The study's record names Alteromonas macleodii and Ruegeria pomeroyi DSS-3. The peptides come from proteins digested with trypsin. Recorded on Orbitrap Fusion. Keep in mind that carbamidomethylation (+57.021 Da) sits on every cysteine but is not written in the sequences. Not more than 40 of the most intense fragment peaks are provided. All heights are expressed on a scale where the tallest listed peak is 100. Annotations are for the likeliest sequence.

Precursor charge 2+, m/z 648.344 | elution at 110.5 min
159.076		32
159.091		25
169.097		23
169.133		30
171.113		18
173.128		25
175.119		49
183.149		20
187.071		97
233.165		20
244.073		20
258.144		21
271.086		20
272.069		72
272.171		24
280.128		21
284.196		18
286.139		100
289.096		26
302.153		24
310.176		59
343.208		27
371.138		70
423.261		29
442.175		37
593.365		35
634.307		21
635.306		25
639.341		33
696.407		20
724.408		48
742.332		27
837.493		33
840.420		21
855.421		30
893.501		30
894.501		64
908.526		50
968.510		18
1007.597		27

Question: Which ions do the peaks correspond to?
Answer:
310.176,y2
423.261,y3
593.365,y5
724.408,y6
837.493,y7
908.526,y8
1007.597,y9
289.096,b2
271.086,b2-H2O
272.069,b2-NH3
371.138,b3-NH3
442.175,b4-NH3
742.332,b7-H2O
855.421,b8-H2O
968.510,b9-H2O
639.341,prec-H2O 2+
171.113,int. VA
284.196,int. VAL
302.153,int. LMG

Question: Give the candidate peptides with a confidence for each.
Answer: QCVALMGLLYK
Conf.: very high, 99%

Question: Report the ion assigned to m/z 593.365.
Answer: Ion y5 is the peak at m/z 593.365: the last 5 residues (GLLYK), charge 1+.